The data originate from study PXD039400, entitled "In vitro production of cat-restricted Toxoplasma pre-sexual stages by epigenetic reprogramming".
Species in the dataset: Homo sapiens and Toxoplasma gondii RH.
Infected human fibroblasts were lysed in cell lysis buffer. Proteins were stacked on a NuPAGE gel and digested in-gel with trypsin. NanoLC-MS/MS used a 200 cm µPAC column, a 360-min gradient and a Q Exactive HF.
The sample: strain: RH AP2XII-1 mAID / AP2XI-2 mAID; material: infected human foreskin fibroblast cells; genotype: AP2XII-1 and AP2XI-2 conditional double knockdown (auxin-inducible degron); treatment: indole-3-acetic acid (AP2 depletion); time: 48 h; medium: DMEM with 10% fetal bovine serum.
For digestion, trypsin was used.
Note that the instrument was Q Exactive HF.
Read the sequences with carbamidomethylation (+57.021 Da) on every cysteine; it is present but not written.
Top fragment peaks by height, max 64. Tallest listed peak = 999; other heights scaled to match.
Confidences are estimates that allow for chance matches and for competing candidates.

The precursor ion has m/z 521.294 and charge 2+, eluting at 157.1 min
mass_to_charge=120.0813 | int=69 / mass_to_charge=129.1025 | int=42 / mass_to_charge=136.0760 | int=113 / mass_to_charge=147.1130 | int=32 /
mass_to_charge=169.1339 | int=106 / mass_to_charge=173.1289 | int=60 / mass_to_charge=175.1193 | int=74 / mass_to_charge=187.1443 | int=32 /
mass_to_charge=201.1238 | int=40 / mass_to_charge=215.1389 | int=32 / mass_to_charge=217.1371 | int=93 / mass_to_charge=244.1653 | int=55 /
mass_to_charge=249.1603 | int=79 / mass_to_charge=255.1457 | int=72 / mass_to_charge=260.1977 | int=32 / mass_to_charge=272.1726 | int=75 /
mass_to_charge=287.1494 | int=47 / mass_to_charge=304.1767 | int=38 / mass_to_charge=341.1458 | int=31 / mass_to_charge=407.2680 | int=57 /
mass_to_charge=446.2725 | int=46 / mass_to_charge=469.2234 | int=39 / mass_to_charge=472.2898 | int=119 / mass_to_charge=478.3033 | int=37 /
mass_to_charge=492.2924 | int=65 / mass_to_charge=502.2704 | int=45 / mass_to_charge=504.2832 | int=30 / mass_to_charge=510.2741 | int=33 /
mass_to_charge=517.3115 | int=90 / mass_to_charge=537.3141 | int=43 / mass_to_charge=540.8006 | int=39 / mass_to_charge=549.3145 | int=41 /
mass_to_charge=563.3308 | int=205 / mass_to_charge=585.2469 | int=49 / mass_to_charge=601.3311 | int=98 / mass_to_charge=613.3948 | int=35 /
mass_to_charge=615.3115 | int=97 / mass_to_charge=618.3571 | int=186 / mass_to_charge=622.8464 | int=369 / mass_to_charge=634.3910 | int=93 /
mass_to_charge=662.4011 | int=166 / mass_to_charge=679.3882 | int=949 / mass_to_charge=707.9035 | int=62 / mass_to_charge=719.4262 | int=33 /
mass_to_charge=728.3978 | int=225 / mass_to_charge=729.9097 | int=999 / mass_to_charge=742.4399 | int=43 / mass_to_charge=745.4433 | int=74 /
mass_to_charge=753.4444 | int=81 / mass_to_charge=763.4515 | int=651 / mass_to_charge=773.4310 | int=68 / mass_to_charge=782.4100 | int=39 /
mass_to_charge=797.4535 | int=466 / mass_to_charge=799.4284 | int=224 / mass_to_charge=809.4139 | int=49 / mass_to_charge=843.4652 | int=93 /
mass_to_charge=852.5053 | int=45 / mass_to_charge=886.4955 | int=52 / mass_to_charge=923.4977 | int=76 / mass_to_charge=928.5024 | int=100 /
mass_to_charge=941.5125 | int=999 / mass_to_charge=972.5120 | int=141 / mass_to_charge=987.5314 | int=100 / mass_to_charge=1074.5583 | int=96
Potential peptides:
  IMYGVAFLK | 90%
Elemental formula: C51H80N10O11S
Monoisotopic mass: 1040.5729 Da
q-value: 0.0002
Peak annotations:
  120.08 imm. F
  129.10 y1-H2O+
  136.08 imm. Y
  147.11 y1+
  217.14 a2+
  260.20 y2+
  407.27 y3+
  478.30 y4+
  634.39 y6+
  797.45 y7+
  928.50 y8+